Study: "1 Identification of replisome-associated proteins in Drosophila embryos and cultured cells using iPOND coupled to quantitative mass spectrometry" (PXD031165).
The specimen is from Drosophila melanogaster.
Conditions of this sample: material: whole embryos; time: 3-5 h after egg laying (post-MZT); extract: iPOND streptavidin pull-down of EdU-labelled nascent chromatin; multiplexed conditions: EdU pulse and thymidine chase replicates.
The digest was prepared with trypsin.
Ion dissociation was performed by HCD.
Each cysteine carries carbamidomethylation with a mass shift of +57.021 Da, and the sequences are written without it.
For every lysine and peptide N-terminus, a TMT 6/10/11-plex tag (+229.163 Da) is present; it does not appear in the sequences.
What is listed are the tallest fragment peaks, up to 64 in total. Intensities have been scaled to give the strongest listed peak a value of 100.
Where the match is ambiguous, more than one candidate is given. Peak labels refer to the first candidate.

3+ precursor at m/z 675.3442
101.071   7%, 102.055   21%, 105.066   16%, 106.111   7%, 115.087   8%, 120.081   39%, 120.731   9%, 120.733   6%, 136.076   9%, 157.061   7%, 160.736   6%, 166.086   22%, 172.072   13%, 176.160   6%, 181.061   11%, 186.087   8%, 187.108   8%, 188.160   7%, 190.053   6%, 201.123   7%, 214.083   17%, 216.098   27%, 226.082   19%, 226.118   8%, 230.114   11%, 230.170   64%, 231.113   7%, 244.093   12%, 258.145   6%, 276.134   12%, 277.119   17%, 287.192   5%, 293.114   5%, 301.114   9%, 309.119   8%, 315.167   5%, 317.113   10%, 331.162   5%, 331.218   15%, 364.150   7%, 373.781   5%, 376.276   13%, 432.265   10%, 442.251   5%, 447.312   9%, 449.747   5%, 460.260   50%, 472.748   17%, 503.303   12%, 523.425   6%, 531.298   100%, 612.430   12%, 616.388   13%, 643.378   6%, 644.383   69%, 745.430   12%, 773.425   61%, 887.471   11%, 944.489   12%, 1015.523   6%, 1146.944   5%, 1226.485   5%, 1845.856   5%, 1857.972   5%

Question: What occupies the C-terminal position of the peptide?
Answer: Phenylalanine, written F.

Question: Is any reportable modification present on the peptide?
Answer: Modifications to report: none.

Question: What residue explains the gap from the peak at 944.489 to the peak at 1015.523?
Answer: Taking the difference yields 71.034, in agreement with alanine (A), residue mass 71.037.

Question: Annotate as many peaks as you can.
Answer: 166.086 y1 +F, 331.218 b1 +T, 460.260 b2 +E, 531.298 b3 +A, 644.383 b4 +L, 773.425 b5 +E, 887.471 b6 +N, 944.489 b7 +G, 1015.523 b8 +A, 276.134 y2-H2O, 277.119 y2-NH3, 364.150 y3-NH3, 442.251 b2-H2O, 432.265 a2, 503.303 a3, 616.388 a4, 745.430 a5, 172.072 internal-NG, 186.087 internal-AGG, 187.108 internal-VS, 201.123 internal-LS, 216.098 internal-SQ, 226.082 internal-EN-H2O, 244.093 internal-EN, 258.145 internal-GLS, 301.114 internal-ENG, 315.167 internal-VSQ, 331.162 internal-SSGV, 101.071 immonium Q, 102.055 immonium E, 120.081 immonium F, 230.170 whole tag

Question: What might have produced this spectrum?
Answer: TEALENGAAGGLSSGVSQF
Probability correct: 0.99

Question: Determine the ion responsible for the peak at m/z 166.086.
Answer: The peak at m/z 166.086 is y1: the last residue (F), charge 1+.